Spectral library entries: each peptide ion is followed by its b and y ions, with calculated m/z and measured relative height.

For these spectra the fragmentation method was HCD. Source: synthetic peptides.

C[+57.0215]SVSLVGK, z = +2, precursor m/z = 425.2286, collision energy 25
147.113 11 y1
204.134 75 y2
248.070 43 b2
252.163 1 y5++
301.697 3 y6++
303.203 34 y3
345.213 1 y7++
347.138 13 b3
416.287 17 y4
434.170 6 b4
503.319 100 y5
547.254 5 b5
602.387 98 y6
646.323 2 b6
689.419 56 y7
703.344 1 b7

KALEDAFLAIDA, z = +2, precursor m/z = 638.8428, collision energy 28
200.139 1 b2
205.082 48 y2
313.223 2 b3
318.166 13 y3
388.203 3 b7++
389.203 4 y4
442.266 2 b4
444.745 17 b8++
480.263 20 b9++
502.287 2 y5
536.805 2 b10++
557.293 2 b5
594.319 1 b11++
628.330 6 b6
649.356 1 y6
775.398 30 b7
888.483 45 b8
959.520 100 b9
1072.604 27 b10
1187.631 1 b11

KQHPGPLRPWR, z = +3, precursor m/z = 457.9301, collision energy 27
175.119 17 y1
257.161 9 b2
394.220 9 b3
441.259 8 y7++
489.785 100 y8++
558.315 94 y9++
622.344 63 y10++

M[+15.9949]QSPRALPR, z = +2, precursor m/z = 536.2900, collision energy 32
175.119 100 y1
272.172 55 y2
276.101 54 b2
355.227 56 y6++
363.133 24 b3
385.256 22 y3
398.743 30 y7++
400.708 9 b7++
456.293 34 y4
462.772 34 y8++
616.287 8 b5
709.447 13 y6
796.479 10 y7
800.408 58 b7
897.461 17 b8

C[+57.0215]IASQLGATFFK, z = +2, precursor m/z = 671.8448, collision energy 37
147.113 32 y1
274.122 100 b2
294.181 66 y2
345.159 39 b3
441.250 37 y3
542.297 40 y4
613.334 13 y5
670.356 67 y6
783.440 42 y7
911.499 6 y8
998.531 39 y9
1069.568 73 y10

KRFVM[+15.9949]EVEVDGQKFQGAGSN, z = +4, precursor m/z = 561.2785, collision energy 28
133.061 100 y1
220.093 21 y2
277.114 10 y3
285.203 1 b2
339.691 2 b5++
348.151 2 y4
404.213 10 b6++
405.173 6 y5
453.747 32 b7++
468.730 2 y9++
518.268 45 b8++
531.340 3 b4
567.802 27 b9++
570.628 6 b14+++
613.314 5 b15+++
625.316 30 b10++
632.321 12 b16+++
653.827 6 b11++
656.000 6 b17+++
675.007 7 b18+++
678.376 2 b5
680.300 2 y7
704.018 3 b19+++
717.856 24 b12++
718.344 15 y14++
781.903 4 b13++
807.418 4 b6
808.395 5 y8
855.438 4 b14++
906.487 6 b7
919.467 3 b15++
947.978 6 b16++
1012.007 5 b18++
1035.529 7 b8
1134.598 2 b9
1249.625 2 b10